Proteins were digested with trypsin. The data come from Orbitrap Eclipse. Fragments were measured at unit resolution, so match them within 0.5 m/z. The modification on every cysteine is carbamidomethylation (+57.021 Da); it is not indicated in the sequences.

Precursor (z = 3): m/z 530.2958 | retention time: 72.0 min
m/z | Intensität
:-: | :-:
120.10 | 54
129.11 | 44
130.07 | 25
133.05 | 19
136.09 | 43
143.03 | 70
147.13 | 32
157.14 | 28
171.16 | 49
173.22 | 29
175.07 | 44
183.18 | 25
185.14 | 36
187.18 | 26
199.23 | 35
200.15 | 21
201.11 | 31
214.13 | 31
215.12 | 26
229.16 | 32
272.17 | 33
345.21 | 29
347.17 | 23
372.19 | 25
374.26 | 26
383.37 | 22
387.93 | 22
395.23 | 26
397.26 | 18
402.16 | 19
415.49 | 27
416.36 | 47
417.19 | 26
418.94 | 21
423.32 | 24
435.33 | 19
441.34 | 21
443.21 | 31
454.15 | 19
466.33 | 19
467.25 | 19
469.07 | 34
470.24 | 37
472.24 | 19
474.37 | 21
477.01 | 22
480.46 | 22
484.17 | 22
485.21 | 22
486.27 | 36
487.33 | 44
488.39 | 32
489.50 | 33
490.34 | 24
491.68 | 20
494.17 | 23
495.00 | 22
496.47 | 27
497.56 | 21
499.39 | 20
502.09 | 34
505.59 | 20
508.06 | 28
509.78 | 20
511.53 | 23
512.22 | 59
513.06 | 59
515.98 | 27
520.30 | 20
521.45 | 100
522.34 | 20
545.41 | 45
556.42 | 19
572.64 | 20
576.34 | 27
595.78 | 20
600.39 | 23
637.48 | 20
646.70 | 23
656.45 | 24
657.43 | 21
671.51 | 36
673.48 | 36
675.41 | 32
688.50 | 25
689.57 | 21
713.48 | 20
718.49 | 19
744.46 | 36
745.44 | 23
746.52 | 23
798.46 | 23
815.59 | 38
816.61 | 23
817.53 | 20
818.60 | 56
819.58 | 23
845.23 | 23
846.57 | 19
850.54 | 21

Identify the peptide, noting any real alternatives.
VVAEYLVAAQEAAVR, confident

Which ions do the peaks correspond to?
immonium Y	136.09
a2	171.16
y1	175.07
b2	199.23
y3	345.21
b7^2	387.93
y4	416.36
b8^2	423.32
y5	545.41
y6-NH3	656.45
y6	673.48
b6	675.41
y7	744.46
y8	815.59
y8 M+1	816.61

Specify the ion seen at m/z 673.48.
That's y6 at m/z 673.48, in other words the last 6 residues (QEAAVR), charge 1+.

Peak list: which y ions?
y1, y3, y4, y5, y6, y7 and y8.